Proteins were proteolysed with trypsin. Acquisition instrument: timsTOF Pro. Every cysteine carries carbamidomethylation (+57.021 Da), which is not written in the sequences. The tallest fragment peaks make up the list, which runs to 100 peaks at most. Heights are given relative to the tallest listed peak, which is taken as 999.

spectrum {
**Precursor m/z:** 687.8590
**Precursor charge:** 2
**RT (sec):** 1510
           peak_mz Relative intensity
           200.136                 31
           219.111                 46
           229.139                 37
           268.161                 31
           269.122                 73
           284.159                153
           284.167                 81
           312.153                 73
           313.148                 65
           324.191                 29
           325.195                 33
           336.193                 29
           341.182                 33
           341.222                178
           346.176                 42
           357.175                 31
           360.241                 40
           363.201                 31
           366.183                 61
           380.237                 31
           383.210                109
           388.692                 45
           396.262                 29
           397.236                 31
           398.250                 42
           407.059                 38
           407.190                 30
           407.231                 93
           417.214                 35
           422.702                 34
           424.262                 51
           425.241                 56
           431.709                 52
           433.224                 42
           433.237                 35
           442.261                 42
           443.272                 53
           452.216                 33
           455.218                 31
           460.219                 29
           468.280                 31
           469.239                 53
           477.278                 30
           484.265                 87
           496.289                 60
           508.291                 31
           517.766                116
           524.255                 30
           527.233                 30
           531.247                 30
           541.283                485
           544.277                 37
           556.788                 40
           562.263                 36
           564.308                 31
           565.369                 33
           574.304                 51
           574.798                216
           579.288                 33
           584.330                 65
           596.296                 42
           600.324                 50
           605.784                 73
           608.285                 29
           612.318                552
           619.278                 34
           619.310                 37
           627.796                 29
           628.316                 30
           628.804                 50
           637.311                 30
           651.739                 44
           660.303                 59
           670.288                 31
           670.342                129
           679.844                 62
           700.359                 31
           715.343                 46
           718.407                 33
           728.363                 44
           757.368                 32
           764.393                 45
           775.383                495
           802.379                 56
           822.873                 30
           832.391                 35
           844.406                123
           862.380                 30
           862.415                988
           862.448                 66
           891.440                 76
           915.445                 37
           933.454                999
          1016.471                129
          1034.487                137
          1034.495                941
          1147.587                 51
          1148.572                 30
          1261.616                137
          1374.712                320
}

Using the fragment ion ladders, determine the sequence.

The precursor, m/z 687.8590 with charge state 2+, has neutral mass 1373.703 Da.

y ions in order from the C-terminus, measured from water plus a proton (19.018):
y 383.210: +364.192 = residues not identified by this step
y 484.265: +101.055 = T
y 541.283: +57.018 = G
y 612.318: +71.035 = A
y 775.383: +163.065 = Y
y 862.415: +87.032 = S
y 933.454: +71.039 = A
y 1034.495: +101.041 = T
y 1147.587: +113.092 = L/I
y 1261.616: +114.029 = N
From the last y ion to the whole peptide (MH+): 113.09 = L/I

Start at 1.007 (a proton) and follow the b series from the N-terminus:
b 341.222: +340.215 = residues not identified by this step
b 442.261: +101.039 = T
b 600.324: +158.063 = a gap that fits A + S, or G + T (order open)
b 891.440: +291.116 = a gap that fits Q + Y (order open)

Combined: LNLTASYAGT(364.192 Da). These steps give only the mass of each gap. Any L could be I.

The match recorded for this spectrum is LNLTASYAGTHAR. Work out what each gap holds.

The gap of 364.192 is HAR, calculated 364.197.
Total: 1373.705 Da calculated, 1373.703 Da from the precursor.

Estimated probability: 0.99
Fragment assignments:
mz,ion
383.210,y3
484.265,y4
541.283,y5
612.318,y6
775.383,y7
862.415,y8
431.709,y8^2+
933.454,y9
1034.495,y10
1147.587,y11
574.304,y11^2+
1261.616,y12
341.222,b3
442.261,b4
600.324,b6
891.440,b9
366.183,y3-NH3
524.255,y5-NH3
757.368,y7-H2O
844.406,y8-H2O
422.702,y8-H2O^2+
915.445,y9-H2O
1016.471,y10-H2O
324.191,b3-NH3
424.262,b4-H2O
425.241,b4-NH3
200.136,a2
1374.712,p